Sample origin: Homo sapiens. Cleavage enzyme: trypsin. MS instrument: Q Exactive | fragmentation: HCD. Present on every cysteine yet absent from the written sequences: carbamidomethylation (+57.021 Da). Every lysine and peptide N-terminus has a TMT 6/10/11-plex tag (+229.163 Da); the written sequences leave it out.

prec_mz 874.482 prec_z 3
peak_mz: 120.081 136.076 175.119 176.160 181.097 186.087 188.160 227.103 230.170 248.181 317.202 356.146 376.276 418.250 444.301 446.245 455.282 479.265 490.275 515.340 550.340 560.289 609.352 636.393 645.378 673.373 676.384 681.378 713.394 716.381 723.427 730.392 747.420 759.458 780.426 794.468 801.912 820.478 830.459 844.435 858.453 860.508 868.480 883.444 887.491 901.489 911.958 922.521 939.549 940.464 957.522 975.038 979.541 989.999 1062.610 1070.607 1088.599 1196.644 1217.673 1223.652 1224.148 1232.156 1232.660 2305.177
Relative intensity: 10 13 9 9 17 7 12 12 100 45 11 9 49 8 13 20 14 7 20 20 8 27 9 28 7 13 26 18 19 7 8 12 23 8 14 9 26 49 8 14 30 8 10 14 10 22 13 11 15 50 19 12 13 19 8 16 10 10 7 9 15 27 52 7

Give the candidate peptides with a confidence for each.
{"SENLGQVLFGERIEPSPYK": 0.99}

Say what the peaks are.
whole tag 230.170
y5 820.478
y1 376.276
b6 858.453
y3 636.393
b3 560.289
b14(2+) 901.489
b2 446.245
b7 957.522
b8 1070.607
b12(2+) 780.426
imm. Y 136.076
b4 673.373
b5 730.392
y15(2+) 975.038
b1 317.202
precursor-H2O(3+) 868.480
imm. F 120.081
y17(2+) 1088.599
a6 830.459
y4 723.427
y7 1062.610
a2 418.250
a4 645.378
b9 1217.673

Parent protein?
Transmembrane 9 superfamily member 2 (TM9SF2, Q99805), residues 93 to 111.